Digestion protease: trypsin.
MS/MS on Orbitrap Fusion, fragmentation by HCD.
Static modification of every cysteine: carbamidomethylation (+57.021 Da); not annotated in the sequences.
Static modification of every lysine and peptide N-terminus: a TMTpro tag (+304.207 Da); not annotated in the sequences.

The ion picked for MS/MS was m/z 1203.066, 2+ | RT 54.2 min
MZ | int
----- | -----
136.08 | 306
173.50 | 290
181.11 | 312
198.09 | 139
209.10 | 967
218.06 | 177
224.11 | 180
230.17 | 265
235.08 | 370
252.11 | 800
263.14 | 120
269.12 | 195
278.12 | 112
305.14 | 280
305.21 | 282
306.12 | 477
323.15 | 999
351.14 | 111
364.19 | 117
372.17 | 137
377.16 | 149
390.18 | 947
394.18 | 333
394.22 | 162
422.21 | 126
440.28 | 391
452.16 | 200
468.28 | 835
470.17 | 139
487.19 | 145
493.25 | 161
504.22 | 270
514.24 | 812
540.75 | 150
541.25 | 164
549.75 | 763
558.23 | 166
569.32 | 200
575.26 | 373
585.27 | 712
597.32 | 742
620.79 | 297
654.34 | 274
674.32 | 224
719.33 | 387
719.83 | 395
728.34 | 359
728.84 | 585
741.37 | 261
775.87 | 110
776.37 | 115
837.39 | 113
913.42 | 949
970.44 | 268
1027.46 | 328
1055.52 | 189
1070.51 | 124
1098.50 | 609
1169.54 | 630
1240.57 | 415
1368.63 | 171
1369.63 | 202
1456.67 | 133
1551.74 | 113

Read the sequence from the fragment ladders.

The 2+ precursor ion, m/z 1203.066, has neutral mass 2404.117 Da.

y-ion ladder, read starting at the C-terminus, from H2O plus a proton (19.018):
y ion 390.18: +371.16 = a gap (residues unknown)
y ion 504.22: +114.04 = N
y ion 575.26: +71.04 = A
y ion 674.32: +99.06 = V
y ion 837.39: +163.07 = Y
Gap between the last y ion and the whole peptide (MH+): 1567.73 = a gap (residues unknown)

b series read N-terminus first; origin at a proton (1.007):
b1 468.28: +467.27 = Y with the terminal +304.21
b2 597.32: +129.04 = E
b3 654.34: +57.02 = G
b4 741.37: +87.03 = S
b6 913.42: +172.05 = tentatively D + G, order unknown
b7 970.44: +57.02 = G
b8 1027.46: +57.02 = G
b9 1098.50: +71.04 = A
b10 1169.54: +71.04 = A
b11 1240.57: +71.03 = A
b12 1368.63: +128.06 = Q

From b 1368.63, y 837.39 and the neutral mass: 200.11 = tentatively L/I + S, or T + V, order unknown

Combined: YEGS{172.05}GGAAAQ{200.11}YVAN{371.16}. These steps give only the mass of each gap.

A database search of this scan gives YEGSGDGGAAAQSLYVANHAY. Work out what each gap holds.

Gap 172.05 -> GD (172.048)
Gap 200.11 -> SL (200.116)
Gap 371.16 -> HAY (371.159)
Calculated mass 2404.126 Da; observed 2404.117 Da.

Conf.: 0.99
Ion assignments: 390.18 y3, 504.22 y4, 575.26 y5, 674.32 y6, 837.39 y7, 468.28 b1, 597.32 b2, 654.34 b3, 741.37 b4, 913.42 b6, 970.44 b7, 1027.46 b8, 1098.50 b9, 1169.54 b10, 1240.57 b11, 1368.63 b12, 372.17 y3-H2O, 487.19 y4-NH3, 558.23 y5-NH3, 440.28 a1, 569.32 a2, 1070.51 a9, 323.15 int. ANH, 364.19 int. SLY, 394.18 int. ANHA, 422.21 int. VANH, 136.08 Imm-Y, 305.21 cleaved tag, 1369.63 b12+i